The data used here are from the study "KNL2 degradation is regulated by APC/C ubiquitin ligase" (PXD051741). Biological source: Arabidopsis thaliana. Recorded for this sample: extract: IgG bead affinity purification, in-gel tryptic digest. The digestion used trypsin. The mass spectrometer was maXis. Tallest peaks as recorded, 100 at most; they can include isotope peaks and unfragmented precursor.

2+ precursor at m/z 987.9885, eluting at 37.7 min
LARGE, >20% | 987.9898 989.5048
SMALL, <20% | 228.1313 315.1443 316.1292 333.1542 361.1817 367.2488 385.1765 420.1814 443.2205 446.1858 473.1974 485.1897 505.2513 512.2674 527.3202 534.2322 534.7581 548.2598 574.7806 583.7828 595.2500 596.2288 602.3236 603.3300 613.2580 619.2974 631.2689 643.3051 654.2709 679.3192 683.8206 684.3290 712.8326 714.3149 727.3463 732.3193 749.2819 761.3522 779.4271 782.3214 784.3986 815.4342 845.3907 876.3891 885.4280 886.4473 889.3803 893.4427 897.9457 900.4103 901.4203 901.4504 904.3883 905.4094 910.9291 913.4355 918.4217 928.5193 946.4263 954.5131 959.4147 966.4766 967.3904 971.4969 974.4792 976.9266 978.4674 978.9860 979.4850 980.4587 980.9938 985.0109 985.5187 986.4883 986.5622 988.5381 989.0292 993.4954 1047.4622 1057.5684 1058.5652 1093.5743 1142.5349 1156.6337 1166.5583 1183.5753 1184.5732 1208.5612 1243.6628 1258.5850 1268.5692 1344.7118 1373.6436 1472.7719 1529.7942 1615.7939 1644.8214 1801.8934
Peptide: STAADGQTSVEINVLQGER
Estimated confidence: 99%
Modified residues: none
Elemental formula: C80H135N25O33
Backbone bonds with an ion: 11 of 18
Peptide ends: one end was not made by the enzyme
Order taken from the database: S1-A4, N13-V14, L15-Q16, G17-R19
Matched peaks:
361.1817: y3
446.1858: b5
485.1897: b6-18
602.3236: y5
613.2580: b7-18
631.2689: b7
714.3149: b8-18
732.3193: b8
815.4342: y7
885.4280: y17-17^2
900.4103: b10-18
918.4217: b10
928.5193: y8
978.9860: prec-18^2
979.4850: prec-18^2 isotope
987.9898: prec^2
1047.4622: b11
1057.5684: y9
1058.5652: y9 isotope
1142.5349: b12-18
1156.6337: y10
1243.6628: y11
1344.7118: y12
1373.6436: b14
1472.7719: y13
1529.7942: y14
1644.8214: y15